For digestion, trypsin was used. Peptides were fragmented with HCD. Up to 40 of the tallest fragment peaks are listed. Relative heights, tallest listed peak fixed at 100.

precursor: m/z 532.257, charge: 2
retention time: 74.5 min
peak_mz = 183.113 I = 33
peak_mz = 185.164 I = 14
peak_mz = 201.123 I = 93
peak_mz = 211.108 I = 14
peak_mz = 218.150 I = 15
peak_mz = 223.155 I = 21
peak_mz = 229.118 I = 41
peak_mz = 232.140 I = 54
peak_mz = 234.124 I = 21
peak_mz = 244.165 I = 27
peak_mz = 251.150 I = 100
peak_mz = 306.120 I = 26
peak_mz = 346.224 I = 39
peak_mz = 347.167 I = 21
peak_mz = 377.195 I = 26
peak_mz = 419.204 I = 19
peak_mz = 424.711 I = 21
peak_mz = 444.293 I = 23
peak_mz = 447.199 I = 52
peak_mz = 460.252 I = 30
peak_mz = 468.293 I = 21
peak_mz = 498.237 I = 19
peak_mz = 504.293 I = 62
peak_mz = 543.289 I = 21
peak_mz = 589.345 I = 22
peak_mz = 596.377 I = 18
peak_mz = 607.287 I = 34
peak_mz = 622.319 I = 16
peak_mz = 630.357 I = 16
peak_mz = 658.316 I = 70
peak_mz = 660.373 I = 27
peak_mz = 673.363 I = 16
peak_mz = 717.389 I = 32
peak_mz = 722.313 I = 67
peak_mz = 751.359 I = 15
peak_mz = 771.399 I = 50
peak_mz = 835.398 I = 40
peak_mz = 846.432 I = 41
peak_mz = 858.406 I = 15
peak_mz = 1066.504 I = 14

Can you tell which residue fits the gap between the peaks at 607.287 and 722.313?
For a gap of 115.026, the match is aspartate (D), with residue mass 115.027.

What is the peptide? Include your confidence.
EVIDM(ox)LDGR
Conf.: 99%

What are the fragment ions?
| m/z | ion |
|---|---|
| 232.14 | y2 |
| 347.17 | y3 |
| 460.25 | y4 |
| 607.29 | y5 |
| 722.31 | y6 |
| 835.40 | y7 |
| 229.12 | b2 |
| 543.29 | y5-CH4SO |
| 658.32 | y6-CH4SO |
| 771.40 | y7-CH4SO |
| 211.11 | b2-H2O |
| 201.12 | a2 |

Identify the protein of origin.
Formate-dependent phosphoribosylglycinamide formyltransferase (purT, Q8KDJ0), residues 47 to 55.

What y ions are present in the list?
y2, y3, y4, y5, y6 and y7.